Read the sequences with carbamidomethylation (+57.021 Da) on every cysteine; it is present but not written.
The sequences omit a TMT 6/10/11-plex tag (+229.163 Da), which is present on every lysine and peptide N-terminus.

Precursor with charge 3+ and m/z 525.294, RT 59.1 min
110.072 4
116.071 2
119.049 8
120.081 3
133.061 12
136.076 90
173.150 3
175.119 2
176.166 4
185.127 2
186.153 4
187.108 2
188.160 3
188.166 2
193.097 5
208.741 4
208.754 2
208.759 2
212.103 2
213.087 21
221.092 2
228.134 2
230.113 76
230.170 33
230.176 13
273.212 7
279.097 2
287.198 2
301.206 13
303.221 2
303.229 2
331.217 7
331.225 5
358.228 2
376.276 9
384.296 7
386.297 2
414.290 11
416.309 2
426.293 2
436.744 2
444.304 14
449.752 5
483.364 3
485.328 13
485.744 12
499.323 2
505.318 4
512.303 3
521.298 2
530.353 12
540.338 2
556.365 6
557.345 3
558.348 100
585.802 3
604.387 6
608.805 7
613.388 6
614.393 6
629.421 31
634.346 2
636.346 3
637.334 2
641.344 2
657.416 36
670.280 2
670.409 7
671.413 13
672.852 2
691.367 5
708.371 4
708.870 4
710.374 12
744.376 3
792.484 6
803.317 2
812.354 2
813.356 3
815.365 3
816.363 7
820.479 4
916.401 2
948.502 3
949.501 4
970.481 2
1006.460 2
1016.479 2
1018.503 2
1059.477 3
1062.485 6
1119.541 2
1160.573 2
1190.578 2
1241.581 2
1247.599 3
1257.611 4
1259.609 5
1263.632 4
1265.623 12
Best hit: ALAAGGYDVEK + a sodium ion in place of a proton (+21.982 Da) (site open)
Estimated confidence: 0.75
Peak labels: 136.076 (imm. Y), 230.170 (tag ion), 273.212 (a1), 301.206 (b1), 376.276 (y1), 386.297 (a2), 414.290 (b2), 485.328 (b3), 505.318 (y2), 556.365 (b4), 604.387 (y3), 613.388 (b5), 637.334 (y10++), 670.409 (b6), 970.481 (b8), 1018.503 (y7), 1160.573 (y9)

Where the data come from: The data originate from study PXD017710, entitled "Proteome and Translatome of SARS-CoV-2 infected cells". The sample derives from Homo sapiens. Conditions of this sample: run type: fraction series; material: cells; fraction: 3. The digest was prepared with trypsin. Instrument = Q Exactive HF; fragmentation = HCD.